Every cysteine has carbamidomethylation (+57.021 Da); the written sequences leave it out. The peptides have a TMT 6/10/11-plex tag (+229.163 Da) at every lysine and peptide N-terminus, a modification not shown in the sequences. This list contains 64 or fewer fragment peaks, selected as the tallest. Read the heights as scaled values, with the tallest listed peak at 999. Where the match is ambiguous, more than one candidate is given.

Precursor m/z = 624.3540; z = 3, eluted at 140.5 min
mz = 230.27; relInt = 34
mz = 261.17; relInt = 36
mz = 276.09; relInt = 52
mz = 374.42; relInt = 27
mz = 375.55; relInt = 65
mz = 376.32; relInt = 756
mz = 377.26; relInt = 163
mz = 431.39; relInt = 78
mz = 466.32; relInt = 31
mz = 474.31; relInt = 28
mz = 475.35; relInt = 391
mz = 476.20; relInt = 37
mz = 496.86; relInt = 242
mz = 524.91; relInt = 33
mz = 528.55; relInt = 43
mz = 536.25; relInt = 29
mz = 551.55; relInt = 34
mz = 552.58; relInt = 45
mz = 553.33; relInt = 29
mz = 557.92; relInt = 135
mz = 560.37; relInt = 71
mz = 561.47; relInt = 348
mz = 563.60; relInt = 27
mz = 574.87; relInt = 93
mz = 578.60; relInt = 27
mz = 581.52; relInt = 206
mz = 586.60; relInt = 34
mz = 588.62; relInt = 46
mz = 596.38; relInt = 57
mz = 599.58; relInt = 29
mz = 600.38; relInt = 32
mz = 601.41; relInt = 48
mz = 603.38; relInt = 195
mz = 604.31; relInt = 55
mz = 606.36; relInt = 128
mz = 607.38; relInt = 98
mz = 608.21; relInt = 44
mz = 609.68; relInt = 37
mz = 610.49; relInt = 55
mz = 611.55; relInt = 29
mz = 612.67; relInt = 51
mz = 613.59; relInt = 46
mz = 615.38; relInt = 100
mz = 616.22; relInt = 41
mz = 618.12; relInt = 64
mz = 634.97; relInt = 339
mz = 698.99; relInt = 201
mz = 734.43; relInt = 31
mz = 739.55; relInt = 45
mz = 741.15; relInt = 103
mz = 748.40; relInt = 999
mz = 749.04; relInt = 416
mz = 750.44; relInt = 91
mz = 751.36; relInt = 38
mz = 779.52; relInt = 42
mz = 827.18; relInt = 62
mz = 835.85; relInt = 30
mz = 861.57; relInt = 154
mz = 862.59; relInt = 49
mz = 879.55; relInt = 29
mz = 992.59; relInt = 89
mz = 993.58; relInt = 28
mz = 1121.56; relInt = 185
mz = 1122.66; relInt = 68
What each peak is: {"376.32": "y1", "377.26": "y1 isotope", "475.35": "y2", "476.20": "y2 isotope", "496.86": "b7^2+ or y6-18^2+", "561.47": "b8^2+", "601.41": "b4", "603.38": "y3", "604.31": "y3 isotope", "634.97": "b9^2+", "698.99": "b10^2+", "748.40": "b5 or b11^2+", "750.44": "y4", "751.36": "y4 isotope", "861.57": "b6", "862.59": "b6 isotope", "879.55": "y5", "992.59": "b7", "993.58": "b7 isotope", "1121.56": "b8", "1122.66": "b8 isotope"}
Likeliest peptide: ISGNFLMEFQVK (0.99)
Modified residues: only the fixed ones
Molecular formula: C81[13C]8H141N17[15N]2O22S
Theoretical neutral mass: 1870.0428 Da
Precursor error: -1.4 ppm
Intensity explained: 62%
Cleavages seen: 7 of 11
Observed mass: 1870.040 Da
Stretches of unproven order: I1-N4, F5-L6

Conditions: Sample organism: Homo sapiens. Proteolysis: trypsin. Fragmentation was carried out by CID, with Orbitrap Fusion Lumos as the instrument. Fragment m/z values are accurate only to about 0.5.